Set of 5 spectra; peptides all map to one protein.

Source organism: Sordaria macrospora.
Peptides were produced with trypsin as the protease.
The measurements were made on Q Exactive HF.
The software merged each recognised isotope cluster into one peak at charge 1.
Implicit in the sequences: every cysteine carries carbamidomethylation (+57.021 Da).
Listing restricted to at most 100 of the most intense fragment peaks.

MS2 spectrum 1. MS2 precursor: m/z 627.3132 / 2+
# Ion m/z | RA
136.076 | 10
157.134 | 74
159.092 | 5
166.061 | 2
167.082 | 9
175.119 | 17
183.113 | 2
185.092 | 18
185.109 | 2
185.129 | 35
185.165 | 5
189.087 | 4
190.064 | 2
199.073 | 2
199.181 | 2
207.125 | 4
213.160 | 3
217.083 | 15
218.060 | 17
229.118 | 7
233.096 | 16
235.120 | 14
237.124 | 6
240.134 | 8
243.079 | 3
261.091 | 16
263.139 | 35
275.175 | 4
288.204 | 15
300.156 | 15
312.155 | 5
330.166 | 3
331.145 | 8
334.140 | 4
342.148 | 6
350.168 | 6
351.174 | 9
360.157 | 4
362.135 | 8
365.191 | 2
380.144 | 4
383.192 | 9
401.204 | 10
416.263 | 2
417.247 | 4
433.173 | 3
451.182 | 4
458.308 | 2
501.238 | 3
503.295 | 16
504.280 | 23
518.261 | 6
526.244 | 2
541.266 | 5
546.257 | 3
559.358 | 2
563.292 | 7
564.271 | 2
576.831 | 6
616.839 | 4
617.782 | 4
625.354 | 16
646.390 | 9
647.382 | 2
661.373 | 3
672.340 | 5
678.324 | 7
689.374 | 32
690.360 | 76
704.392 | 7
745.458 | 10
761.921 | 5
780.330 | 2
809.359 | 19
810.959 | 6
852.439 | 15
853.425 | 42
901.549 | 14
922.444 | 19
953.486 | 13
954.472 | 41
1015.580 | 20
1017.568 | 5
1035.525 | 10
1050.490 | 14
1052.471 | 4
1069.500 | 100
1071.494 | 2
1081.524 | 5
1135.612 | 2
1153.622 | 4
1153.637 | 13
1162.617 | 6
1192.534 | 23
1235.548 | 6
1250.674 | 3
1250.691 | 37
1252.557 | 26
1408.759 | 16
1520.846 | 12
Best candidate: ALDTYWSQ[Deamidated]LR - very high, 98%
Interpreted peaks:
| m/z | ion |
|---|---|
| 175.119 | y1+ |
| 288.204 | y2+ |
| 417.247 | y3+ |
| 504.280 | y4+ |
| 690.360 | y5+ |
| 853.425 | y6+ |
| 954.472 | y7+ |
| 1069.500 | y8+ |
| 185.129 | b2+ |
| 300.156 | b3+ |
| 401.204 | b4+ |
| 564.271 | b5+ |
| 1052.471 | y8-NH3+ |
| 526.244 | y8-H2O++ |
| 383.192 | b4-H2O+ |
| 546.257 | b5-H2O+ |
| 157.134 | a2+ |
| 189.087 | DT-CO internal |
| 199.073 | DT-H2O internal |
| 217.083 | DT internal |
| 229.118 | LD internal |
| 312.155 | LDT-H2O internal |
| 330.166 | LDT internal |
| 362.135 | DTY-H2O internal |
| 380.144 | DTY internal |
| 136.076 | immonium Y |
| 159.092 | immonium W |

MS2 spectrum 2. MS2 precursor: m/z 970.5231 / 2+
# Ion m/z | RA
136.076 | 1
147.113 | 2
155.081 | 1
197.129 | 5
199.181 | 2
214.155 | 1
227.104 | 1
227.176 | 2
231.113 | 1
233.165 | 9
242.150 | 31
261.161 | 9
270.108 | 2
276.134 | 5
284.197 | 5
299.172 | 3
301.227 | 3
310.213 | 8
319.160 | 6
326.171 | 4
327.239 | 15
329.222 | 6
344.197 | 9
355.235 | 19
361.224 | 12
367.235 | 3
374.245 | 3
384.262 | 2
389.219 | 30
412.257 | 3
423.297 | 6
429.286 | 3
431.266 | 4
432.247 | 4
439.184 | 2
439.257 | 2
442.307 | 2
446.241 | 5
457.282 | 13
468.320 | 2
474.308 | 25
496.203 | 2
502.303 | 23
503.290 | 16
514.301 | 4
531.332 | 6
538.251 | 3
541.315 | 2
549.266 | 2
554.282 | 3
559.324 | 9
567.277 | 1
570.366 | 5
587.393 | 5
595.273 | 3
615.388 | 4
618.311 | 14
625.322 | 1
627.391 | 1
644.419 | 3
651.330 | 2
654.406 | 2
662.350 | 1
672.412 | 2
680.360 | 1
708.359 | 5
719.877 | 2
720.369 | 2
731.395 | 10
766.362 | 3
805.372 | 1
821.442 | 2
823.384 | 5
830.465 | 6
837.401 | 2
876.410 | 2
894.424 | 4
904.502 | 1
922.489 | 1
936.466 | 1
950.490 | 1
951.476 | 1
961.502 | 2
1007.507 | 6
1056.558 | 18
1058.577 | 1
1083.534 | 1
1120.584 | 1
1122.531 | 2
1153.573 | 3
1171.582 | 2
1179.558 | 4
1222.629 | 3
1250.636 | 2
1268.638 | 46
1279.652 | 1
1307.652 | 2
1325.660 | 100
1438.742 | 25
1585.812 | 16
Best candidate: AGLIFIGPS[Formyl]PEVIDALGDK - high, 90%
Interpreted peaks:
| m/z | ion |
|---|---|
| 147.113 | y1+ |
| 319.160 | y3+ |
| 432.247 | y4+ |
| 618.311 | y6+ |
| 731.395 | y7+ |
| 830.465 | y8+ |
| 1056.558 | y10+ |
| 1171.582 | y11+ |
| 1268.638 | y12+ |
| 1325.660 | y13+ |
| 1438.742 | y14+ |
| 719.877 | y14++ |
| 1585.812 | y15+ |
| 242.150 | b3+ |
| 355.235 | b4+ |
| 502.303 | b5+ |
| 615.388 | b6+ |
| 672.412 | b7+ |
| 1153.573 | y11-H2O+ |
| 1250.636 | y12-H2O+ |
| 1307.652 | y13-H2O+ |
| 214.155 | a3+ |
| 327.239 | a4+ |
| 474.308 | a5+ |
| 587.393 | a6+ |
| 644.419 | a7+ |
| 155.081 | GP internal |
| 199.181 | LI-CO internal |
| 227.104 | PE internal |
| 227.176 | LI internal |
| 233.165 | IF-CO internal |
| 261.161 | IF internal |
| 270.108 | GPS[Formyl] internal |
| 284.197 | GLI internal |
| 326.171 | PEV internal |
| 374.245 | LIF internal |
| 431.266 | GLIF internal |
| 439.184 | PS[Formyl]PE internal |
| 439.257 | PEVI internal |
| 538.251 | PS[Formyl]PEV internal |
| 554.282 | PEVID internal |
| 625.322 | PEVIDA internal |

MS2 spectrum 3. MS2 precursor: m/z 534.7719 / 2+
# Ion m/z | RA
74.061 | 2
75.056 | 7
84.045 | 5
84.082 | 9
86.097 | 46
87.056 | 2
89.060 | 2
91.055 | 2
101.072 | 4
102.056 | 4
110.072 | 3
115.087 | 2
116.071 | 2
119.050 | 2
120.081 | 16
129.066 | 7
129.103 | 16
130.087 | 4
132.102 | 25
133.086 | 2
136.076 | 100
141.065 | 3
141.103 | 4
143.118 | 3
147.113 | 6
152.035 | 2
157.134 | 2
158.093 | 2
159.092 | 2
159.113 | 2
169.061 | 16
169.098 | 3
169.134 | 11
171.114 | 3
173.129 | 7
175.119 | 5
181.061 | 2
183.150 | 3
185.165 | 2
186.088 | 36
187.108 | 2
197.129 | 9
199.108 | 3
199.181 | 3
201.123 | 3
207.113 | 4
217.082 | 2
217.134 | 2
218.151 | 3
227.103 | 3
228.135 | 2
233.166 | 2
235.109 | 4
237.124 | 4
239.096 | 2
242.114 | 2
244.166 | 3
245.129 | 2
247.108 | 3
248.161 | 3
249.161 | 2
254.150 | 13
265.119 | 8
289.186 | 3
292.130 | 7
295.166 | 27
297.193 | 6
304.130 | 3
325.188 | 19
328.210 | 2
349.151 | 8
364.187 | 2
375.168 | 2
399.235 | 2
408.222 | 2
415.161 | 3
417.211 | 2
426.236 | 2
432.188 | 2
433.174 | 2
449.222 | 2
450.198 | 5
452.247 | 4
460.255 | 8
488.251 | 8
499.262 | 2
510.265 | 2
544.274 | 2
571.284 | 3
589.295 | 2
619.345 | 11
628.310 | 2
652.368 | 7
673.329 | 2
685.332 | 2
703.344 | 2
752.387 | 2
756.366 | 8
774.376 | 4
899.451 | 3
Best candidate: GQYTPVGAYL - very high, 99%
Interpreted peaks:
| m/z | ion |
|---|---|
| 132.102 | y1+ |
| 295.166 | y2+ |
| 619.345 | y6+ |
| 186.088 | b2+ |
| 349.151 | b3+ |
| 450.198 | b4+ |
| 703.344 | b7+ |
| 774.376 | b8+ |
| 169.061 | b2-NH3+ |
| 432.188 | b4-H2O+ |
| 433.174 | b4-NH3+ |
| 628.310 | b6-H2O+ |
| 685.332 | b7-H2O+ |
| 756.366 | b8-H2O+ |
| 158.093 | a2+ |
| 129.066 | GA internal |
| 169.134 | PV-CO internal |
| 171.114 | TP-CO internal |
| 197.129 | PV internal |
| 199.108 | TP internal |
| 207.113 | AY-CO internal |
| 228.135 | VGA internal |
| 235.109 | AY internal |
| 237.124 | YT-CO internal |
| 247.108 | YT-H2O internal |
| 254.150 | PVG internal |
| 265.119 | YT internal |
| 292.130 | QY internal |
| 325.188 | PVGA internal |
| 488.251 | PVGAY internal |
| 74.061 | immonium T |
| 84.045 | immonium Q-NH3 |
| 86.097 | immonium L/I |
| 101.072 | immonium Q |
| 136.076 | immonium Y |

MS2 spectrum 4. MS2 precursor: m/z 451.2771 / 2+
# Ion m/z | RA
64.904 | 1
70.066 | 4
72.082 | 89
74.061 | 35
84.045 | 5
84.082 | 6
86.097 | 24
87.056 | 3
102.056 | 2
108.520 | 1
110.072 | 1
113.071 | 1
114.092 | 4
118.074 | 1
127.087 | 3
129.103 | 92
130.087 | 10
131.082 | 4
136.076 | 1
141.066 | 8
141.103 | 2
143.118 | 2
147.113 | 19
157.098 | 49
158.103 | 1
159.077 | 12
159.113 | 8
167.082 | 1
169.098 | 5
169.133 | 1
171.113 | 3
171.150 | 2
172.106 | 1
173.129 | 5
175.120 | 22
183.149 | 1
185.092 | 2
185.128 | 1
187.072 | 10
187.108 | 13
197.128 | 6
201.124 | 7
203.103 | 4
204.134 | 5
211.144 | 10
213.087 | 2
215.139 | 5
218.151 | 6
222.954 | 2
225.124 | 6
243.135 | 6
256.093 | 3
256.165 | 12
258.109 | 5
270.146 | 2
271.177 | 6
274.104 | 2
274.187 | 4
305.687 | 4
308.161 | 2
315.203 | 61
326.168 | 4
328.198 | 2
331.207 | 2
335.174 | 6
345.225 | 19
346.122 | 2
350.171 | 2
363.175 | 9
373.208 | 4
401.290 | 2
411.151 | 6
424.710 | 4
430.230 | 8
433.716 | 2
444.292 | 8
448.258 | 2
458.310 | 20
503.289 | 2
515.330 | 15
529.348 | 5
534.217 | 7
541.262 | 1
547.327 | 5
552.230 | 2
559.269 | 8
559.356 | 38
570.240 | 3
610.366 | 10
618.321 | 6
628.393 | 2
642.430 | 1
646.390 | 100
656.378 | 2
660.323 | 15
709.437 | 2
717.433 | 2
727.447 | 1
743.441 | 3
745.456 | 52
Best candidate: GVVSTLAVR - very high, 99%
Interpreted peaks:
| m/z | ion |
|---|---|
| 175.120 | y1+ |
| 274.187 | y2+ |
| 345.225 | y3+ |
| 458.310 | y4+ |
| 559.356 | y5+ |
| 646.390 | y6+ |
| 745.456 | y7+ |
| 157.098 | b2+ |
| 256.165 | b3+ |
| 328.198 | y3-NH3+ |
| 271.177 | y5-H2O++ |
| 129.103 | a2+ |
| 143.118 | AV-CO internal |
| 159.113 | VS-CO internal |
| 169.098 | VS-H2O internal |
| 171.113 | AV internal |
| 185.128 | LA internal |
| 187.108 | VS internal |
| 197.128 | TL-H2O internal |
| 215.139 | TL internal |
| 373.208 | STLA internal |
| 72.082 | immonium V |
| 74.061 | immonium T |
| 86.097 | immonium L/I |
| 158.103 | b2+ iso1 |

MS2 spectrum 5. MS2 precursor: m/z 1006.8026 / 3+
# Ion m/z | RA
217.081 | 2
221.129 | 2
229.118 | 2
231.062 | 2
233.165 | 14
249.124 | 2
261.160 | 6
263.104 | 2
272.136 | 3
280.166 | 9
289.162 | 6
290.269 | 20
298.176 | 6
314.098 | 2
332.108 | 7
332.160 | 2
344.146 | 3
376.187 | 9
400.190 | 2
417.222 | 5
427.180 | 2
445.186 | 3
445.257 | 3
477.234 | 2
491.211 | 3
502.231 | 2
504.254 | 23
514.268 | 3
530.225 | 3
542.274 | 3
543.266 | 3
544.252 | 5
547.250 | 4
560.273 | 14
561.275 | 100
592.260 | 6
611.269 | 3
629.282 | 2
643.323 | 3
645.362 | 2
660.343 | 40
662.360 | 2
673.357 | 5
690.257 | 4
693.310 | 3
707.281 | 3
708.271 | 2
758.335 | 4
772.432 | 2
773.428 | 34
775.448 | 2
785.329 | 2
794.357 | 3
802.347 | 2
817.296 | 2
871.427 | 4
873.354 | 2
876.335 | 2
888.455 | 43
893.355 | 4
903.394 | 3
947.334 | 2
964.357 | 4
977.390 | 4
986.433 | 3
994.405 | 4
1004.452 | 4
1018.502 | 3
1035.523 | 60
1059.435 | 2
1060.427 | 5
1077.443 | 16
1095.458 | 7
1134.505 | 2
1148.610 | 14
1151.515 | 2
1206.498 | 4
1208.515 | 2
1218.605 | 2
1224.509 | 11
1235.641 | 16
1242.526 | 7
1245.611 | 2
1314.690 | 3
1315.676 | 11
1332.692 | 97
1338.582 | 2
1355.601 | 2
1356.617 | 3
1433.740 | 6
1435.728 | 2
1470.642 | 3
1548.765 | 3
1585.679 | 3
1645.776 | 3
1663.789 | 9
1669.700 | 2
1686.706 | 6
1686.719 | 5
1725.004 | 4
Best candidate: FIDGNCWTTFIDDTPSLFDLVGSQNR - very high, 99%
Interpreted peaks:
| m/z | ion |
|---|---|
| 289.162 | y2+ |
| 417.222 | y3+ |
| 504.254 | y4+ |
| 561.275 | y5+ |
| 660.343 | y6+ |
| 773.428 | y7+ |
| 888.455 | y8+ |
| 1035.523 | y9+ |
| 1148.610 | y10+ |
| 1235.641 | y11+ |
| 1332.692 | y12+ |
| 1433.740 | y13+ |
| 1548.765 | y14+ |
| 1663.789 | y15+ |
| 261.160 | b2+ |
| 376.187 | b3+ |
| 547.250 | b5+ |
| 707.281 | b6+ |
| 893.355 | b7+ |
| 994.405 | b8+ |
| 1095.458 | b9+ |
| 1242.526 | b10+ |
| 1355.601 | b11+ |
| 1470.642 | b12+ |
| 1686.706 | b14+ |
| 272.136 | y2-NH3+ |
| 400.190 | y3-NH3+ |
| 543.266 | y5-H2O+ |
| 544.252 | y5-NH3+ |
| 643.323 | y6-NH3+ |
| 871.427 | y8-NH3+ |
| 1018.502 | y9-NH3+ |
| 1218.605 | y11-NH3+ |
| 1314.690 | y12-H2O+ |
| 1315.676 | y12-NH3+ |
| 1645.776 | y15-H2O+ |
| 530.225 | b5-NH3+ |
| 690.257 | b6-NH3+ |
| 876.335 | b7-NH3+ |
| 977.390 | b8-NH3+ |
| 1077.443 | b9-H2O+ |
| 1224.509 | b10-H2O+ |
| 1338.582 | b11-NH3+ |
| 1669.700 | b14-NH3+ |
| 233.165 | a2+ |
| 217.081 | DT internal |
| 221.129 | TF-CO internal |
| 229.118 | ID internal |
| 231.062 | DD internal |
| 249.124 | TF internal |
| 263.104 | FD internal |
| 280.166 | PSL-H2O internal |
| 298.176 | PSL internal |
| 314.098 | DDT-H2O internal |
| 332.108 | DDT internal |
| 344.146 | IDD internal |
| 477.234 | TFID internal |
| 491.211 | FIDD internal |
| 560.273 | PSLFD internal |
| 673.357 | PSLFDL internal |

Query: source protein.
Pyruvate carboxylase (SMACR_05967, A0A8S8ZUM7).

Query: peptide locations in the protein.
GQYTPVGAYL (75-84), AGLIFIGPSPEVIDALGDK (121-139), FIDGNCWTTFIDDTPSLFDLVGSQNR (435-460), ALDTYWSQLR (805-814), GVVSTLAVR (1125-1133).

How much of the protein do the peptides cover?
Coverage by residue: 74 of 1153 (6%).